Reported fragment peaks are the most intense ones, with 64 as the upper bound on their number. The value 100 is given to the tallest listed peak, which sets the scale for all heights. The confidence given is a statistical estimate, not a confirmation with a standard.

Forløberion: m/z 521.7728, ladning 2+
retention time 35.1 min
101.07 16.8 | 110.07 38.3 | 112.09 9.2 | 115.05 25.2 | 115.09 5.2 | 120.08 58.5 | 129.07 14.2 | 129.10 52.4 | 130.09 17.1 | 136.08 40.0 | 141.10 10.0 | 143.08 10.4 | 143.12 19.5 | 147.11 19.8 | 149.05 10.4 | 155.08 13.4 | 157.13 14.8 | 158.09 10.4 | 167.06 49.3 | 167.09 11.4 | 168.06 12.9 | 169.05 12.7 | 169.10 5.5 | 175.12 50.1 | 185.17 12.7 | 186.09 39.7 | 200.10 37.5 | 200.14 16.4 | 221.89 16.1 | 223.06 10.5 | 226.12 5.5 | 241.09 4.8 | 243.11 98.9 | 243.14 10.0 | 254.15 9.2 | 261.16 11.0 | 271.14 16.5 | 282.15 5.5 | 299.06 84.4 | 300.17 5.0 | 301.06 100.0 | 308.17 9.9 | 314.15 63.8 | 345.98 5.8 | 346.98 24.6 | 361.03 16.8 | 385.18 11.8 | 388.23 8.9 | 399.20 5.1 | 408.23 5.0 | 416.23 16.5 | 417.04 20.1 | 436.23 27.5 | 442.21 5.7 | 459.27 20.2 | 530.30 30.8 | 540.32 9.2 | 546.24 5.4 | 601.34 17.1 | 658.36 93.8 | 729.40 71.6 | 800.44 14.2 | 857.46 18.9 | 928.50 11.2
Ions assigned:
  175.12 y1 +R
  388.23 y4 +AAA
  459.27 y5 +A
  530.30 y6 +A
  601.34 y7 +A
  658.36 y8 +G
  729.40 y9 +A
  800.44 y10 +A
  857.46 y11 +G
  928.50 y12 +A
  115.05 b1 +(carb)-A
  186.09 b2 +A
  243.11 b3 +G
  314.15 b4 +A
  385.18 b5 +A
  442.21 b6 +G
  300.17 y3-NH3
  158.09 a2
  200.10 int AGA
  271.14 int AGAA
  112.09 Imm-R-NH3
Peptide call: (carb)-AAGAAGAAAAAAR
Est. probability: 99%
Lower-ranked matches: none
Elemental formula: C41H71N17O15
Theoretical neutral mass: 1041.5316 Da
Precursor mass error: -0.5 ppm
Matched intensity: 43%
Bond coverage: 10 of 12
From protein: Uncharacterized protein C2orf72 (C2orf72, A6NCS6)
Position in protein: 88-100
Organism: Homo sapiens

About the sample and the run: The sample is from Homo sapiens. Sample conditions: material: liver tissue; method: LC-MS/MS, Q Exactive HF. The digest was prepared with trypsin. Fragmented by HCD.